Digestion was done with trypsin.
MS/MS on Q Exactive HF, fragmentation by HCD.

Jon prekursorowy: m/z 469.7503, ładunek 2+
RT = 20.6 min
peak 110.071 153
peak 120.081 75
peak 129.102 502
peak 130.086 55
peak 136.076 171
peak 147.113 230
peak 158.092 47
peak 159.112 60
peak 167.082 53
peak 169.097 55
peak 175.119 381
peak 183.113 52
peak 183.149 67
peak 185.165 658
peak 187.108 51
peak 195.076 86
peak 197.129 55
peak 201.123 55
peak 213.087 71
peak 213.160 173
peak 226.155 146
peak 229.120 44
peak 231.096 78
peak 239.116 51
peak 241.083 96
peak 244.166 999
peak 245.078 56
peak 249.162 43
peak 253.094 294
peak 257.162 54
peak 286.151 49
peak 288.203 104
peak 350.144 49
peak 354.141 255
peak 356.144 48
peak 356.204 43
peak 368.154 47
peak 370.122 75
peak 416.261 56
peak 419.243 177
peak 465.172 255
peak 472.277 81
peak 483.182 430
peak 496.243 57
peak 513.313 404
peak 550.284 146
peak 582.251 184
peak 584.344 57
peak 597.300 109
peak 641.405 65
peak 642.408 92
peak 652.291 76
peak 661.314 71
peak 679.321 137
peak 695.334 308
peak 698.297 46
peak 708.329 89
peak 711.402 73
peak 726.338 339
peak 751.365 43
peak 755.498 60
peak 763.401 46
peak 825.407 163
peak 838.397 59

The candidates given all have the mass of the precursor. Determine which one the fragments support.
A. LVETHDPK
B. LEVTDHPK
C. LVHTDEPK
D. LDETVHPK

A.

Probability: 99%
Interpreted peaks:
147.11: y1
244.17: y2
496.24: y4
597.30: y5
726.34: y6
825.41: y7
213.16: b2
695.33: b6
129.10: y1-H2O
130.09: y1-NH3
226.16: y2-H2O
708.33: y6-H2O
185.17: a2
350.14: internal HDP
354.14: internal THD
368.15: internal ETH
483.18: internal ETHD
110.07: Imm-H